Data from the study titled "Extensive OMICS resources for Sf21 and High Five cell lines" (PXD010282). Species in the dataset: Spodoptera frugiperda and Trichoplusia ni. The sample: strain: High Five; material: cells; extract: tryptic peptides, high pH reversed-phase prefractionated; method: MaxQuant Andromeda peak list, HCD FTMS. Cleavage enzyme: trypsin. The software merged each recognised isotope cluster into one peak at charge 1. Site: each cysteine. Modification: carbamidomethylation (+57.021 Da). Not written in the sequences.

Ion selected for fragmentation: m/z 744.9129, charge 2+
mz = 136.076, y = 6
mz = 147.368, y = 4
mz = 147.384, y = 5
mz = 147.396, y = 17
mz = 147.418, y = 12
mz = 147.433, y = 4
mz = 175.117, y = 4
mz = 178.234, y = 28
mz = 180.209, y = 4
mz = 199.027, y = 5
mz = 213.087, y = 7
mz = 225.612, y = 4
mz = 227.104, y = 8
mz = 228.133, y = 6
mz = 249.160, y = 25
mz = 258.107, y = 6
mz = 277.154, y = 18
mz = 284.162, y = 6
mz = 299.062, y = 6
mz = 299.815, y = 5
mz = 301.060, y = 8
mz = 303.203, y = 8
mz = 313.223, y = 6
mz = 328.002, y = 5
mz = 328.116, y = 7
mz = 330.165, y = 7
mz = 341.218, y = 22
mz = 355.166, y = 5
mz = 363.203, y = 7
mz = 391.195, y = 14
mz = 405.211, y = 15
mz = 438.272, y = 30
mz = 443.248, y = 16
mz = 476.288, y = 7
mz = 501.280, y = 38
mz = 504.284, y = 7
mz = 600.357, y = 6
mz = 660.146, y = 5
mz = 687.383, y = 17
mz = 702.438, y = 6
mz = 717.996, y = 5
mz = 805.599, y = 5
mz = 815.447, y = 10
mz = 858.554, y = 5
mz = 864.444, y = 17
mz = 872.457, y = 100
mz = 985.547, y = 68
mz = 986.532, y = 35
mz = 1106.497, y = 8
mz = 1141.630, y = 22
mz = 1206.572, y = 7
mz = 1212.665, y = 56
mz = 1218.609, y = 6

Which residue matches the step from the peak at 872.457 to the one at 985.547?
The spacing comes out at 113.090. That corresponds to leucine or isoleucine (L/I), residue mass 113.084.

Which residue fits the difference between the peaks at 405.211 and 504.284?
Gap 99.073: valine (V), residue mass 99.068.

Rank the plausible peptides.
IYAGVLGQSVPASAR (almost certain, 99%)

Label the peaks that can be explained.
136.076: imm. Y
175.117: y1
228.133: int(AGV)
249.160: a2
277.154: b2
284.162: int(SVP)
341.218: int(AGVL)
391.195: int(YAGV)
405.211: b4
476.288: a5
501.280: y5
504.284: b5
600.357: y6
687.383: y7
815.447: y8
872.457: y9
985.547: y10
1141.630: y12
1212.665: y13